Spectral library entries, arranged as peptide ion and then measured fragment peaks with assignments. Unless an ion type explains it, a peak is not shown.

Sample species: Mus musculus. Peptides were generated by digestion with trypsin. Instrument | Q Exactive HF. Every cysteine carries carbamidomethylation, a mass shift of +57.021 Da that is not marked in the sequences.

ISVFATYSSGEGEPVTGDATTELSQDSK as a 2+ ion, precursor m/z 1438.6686
219.11|4 = int(FA)
234.14|10 = y2
282.18|9 = b3-H2O
316.16|7 = int(SVF-H2O)
334.18|6 = int(SVF)
349.17|7 = y3
405.22|5 = int(SVFA)
477.23|5 = y4
564.26|33 = y5
677.35|20 = y6
788.37|5 = y7-H2O
806.39|16 = y7
907.44|20 = y8
1008.48|14 = y9
1079.52|24 = y10
1194.55|4 = y11
1251.57|24 = y12
1352.62|34 = y13
1530.73|7 = y15-H2O
1531.71|7 = y15-NH3
1548.74|100 = y15
1734.81|9 = y17
1920.88|11 = y19
2007.90|4 = y20
Conf.: 0.99

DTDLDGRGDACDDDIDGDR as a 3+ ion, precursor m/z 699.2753
175.12|39 = y1
189.09|31 = a2
199.07|37 = b2-H2O
217.08|17 = b2
314.10|34 = b3-H2O
332.11|23 = b3
347.17|89 = y3
386.18|9 = int(DGRG)
462.19|28 = y4
575.28|43 = y5
690.31|30 = y6
805.33|29 = y7
920.36|21 = y8
945.39|7 = b9
1151.43|16 = y10
1305.46|14 = y12-H2O
1536.60|100 = y14
1651.62|43 = y15
1764.71|31 = y16
1879.72|46 = y17
Conf.: 0.99

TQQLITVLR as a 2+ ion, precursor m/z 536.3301
84.04|17 = immonium Q-NH3
86.10|28 = immonium L/I
101.07|20 = immonium Q
158.09|4 = y1-NH3
175.12|27 = y1
197.13|6 = int(IT-H2O)
202.12|5 = a2
212.10|10 = b2-H2O
214.15|6 = int(QL-CO)
215.14|9 = int(IT)
230.11|53 = b2
242.15|6 = int(QL)
271.18|10 = y2-NH3
288.20|9 = y2
341.14|6 = b3-NH3
358.17|17 = b3
387.27|9 = y3
488.32|52 = y4
601.40|70 = y5
714.49|63 = y6
824.54|21 = y7-H2O
842.55|100 = y7
952.59|11 = y8-H2O
953.58|9 = y8-NH3
Conf.: 0.99

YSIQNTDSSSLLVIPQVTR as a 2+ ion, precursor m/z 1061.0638
173.13|2 = int(SI-CO)
175.12|4 = y1
201.12|1 = int(SI)
216.10|2 = int(NT)
223.11|2 = a2
226.12|3 = int(PQ)
233.09|2 = b2-H2O
242.15|4 = int(IQ)
243.11|2 = int(QN)
251.10|3 = b2
276.17|3 = y2
325.19|3 = int(PQV)
329.18|2 = int(SIQ)
344.16|1 = int(QNT)
346.18|5 = b3-H2O
375.23|2 = y3
583.32|9 = y5-NH3
600.35|100 = y5
696.41|3 = y6-NH3
713.43|46 = y6
812.50|22 = y7
925.58|23 = y8
1038.67|9 = y9
1125.70|10 = y10
1212.74|10 = y11
1299.77|28 = y12
1414.79|26 = y13
1515.83|20 = y14
1612.84|7 = y15-NH3
1629.88|25 = y15
1740.90|3 = y16-NH3
Conf.: 0.99

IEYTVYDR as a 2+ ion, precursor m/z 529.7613
84.04|7 = immonium E-H2O
86.10|100 = immonium L/I
102.06|4 = immonium E
136.08|15 = immonium Y
158.09|7 = y1-NH3
175.12|49 = y1
215.14|24 = a2
243.13|14 = b2
453.21|7 = y3
552.28|10 = y4
653.33|14 = y5
816.39|24 = y6
945.43|7 = y7
Conf.: 0.99